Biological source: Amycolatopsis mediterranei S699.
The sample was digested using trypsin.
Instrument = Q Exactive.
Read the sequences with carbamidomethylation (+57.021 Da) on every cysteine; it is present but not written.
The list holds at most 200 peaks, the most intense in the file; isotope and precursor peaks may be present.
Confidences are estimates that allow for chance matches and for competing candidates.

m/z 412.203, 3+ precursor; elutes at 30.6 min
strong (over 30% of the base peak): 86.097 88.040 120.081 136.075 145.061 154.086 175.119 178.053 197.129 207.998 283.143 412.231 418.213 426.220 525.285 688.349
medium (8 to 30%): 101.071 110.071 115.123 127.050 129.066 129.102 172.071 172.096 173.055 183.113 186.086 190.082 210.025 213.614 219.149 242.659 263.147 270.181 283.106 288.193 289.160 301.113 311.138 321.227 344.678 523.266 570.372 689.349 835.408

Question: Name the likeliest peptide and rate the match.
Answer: DGQVFYVHNR - 99%

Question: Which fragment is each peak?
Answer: 120.081 = imm(F); 426.220 = y3; 525.285 = y4; 688.349 = y5; 136.075 = imm(Y); 418.213 = y6++; 283.143 = internal FY-CO; 88.040 = a1; 145.061 = a2; 175.119 = y1; 835.408 = y6; 173.055 = b2; 311.138 = internal FY; 101.071 = imm(Q); 344.678 = y5++; 289.160 = y2; 213.614 = y3++; 110.071 = imm(H); 186.086 = internal GQ; 689.349 = y5 M+1; 301.113 = b3; 283.106 = b3-H2O; 523.266 = y8-NH3++; 263.147 = y4++

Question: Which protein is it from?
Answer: Transcription-repair-coupling factor (mfd, A0A9R0P5Z1), residues 834 to 843.

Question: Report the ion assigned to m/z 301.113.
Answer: For m/z 301.113, the assignment is b3: the first 3 residues (DGQ), charge 1+.

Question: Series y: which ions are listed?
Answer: y1, y2, y3, y4, y5 and y6.